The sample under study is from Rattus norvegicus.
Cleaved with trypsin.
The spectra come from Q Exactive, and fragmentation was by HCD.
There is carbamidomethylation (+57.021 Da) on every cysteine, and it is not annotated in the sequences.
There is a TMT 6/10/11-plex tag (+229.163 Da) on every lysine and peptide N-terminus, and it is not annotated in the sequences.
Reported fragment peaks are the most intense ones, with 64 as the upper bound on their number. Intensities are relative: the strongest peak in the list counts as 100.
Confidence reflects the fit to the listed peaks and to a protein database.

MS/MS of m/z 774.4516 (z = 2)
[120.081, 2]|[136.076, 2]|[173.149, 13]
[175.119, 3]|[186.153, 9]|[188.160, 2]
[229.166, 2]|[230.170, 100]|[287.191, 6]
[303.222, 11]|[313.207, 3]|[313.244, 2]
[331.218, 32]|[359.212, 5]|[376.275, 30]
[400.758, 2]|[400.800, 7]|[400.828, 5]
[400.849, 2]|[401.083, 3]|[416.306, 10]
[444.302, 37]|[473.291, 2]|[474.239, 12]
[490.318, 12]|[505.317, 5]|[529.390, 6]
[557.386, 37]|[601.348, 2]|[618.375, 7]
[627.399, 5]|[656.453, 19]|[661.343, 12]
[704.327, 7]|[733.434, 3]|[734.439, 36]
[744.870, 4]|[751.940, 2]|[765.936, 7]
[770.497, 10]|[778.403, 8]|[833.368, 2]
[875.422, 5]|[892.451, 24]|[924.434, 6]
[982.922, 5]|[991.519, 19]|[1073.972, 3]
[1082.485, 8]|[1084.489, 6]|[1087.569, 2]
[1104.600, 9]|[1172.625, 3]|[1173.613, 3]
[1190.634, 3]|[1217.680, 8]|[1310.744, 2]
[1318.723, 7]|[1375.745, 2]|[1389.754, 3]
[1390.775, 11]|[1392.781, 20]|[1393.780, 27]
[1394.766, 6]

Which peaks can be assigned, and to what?
whole tag 230.170
a1 303.222
b1 331.218
y1 376.275
a2 416.306
b2 444.302
y2-NH3 473.291
y2 490.318
a3 529.390
b3 557.386
y3-NH3 601.348
y3 618.375
b4 656.453
precursor-NH3²⁺ 765.936
b5 770.497
y4 778.403
y5-NH3 875.422
y5 892.451
y6 991.519
y7-NH3 1087.569
y7 1104.600
b8 1172.625
y8 1217.680

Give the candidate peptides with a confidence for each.
1) TLLVNCQNK | 0.99

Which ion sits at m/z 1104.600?
The peak at m/z 1104.600 is the ion y7, which here means the last 7 residues (LVNCQNK), charge 1+.